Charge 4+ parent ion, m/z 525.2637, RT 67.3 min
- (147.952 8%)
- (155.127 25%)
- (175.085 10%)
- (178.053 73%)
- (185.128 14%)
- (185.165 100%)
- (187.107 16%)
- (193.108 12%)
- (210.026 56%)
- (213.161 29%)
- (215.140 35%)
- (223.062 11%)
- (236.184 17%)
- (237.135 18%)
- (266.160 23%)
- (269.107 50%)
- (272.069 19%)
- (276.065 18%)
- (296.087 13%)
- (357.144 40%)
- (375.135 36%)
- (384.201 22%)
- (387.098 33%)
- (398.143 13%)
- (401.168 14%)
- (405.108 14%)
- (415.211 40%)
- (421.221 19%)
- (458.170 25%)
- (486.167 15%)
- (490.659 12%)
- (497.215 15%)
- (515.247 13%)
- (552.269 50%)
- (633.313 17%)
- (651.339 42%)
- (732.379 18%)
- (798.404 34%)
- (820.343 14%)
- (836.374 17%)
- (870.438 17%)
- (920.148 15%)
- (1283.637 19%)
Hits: {"VIEC(cam)DVVK(+8)DYAFVHMEK(+8)": "very likely, 90%"}
Modified residues: carbamidomethylation on C4, a heavy SILAC label on K8 and a heavy SILAC label on K17; Molecular formula: C81[13C]12H144N18[15N]4O28S2; Calculated mass: 2097.0246 Da; Explained intensity: 47%; Organism: Homo sapiens; Neutral mass: 2097.026 Da
Peak labels: y1 = 155.13 | y3 = 415.21 | y4 = 552.27 | y5 = 651.34 | y6 = 798.40 | y10 = 1283.64 | b2 = 213.16 | y2-H2O = 266.16 | y10-H2O++ = 633.31 | a2 = 185.17 | int(C(cam)DV) = 375.14 | int(FVH) = 384.20 | int(EC(cam)D-H2O) = 387.10 | int(EC(cam)D) = 405.11 | int(VHME) = 497.22 | int(FVHM) = 515.25

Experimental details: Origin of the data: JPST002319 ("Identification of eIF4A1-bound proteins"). Biological source: Homo sapiens. Sample details: strain: HEK293; material: cells; extract: streptavidin pulldown; silac mix: light naive cells vs heavy SBP-tagged eIF4A1-expressing cells. Enzyme: trypsin. Acquisition instrument: Q Exactive.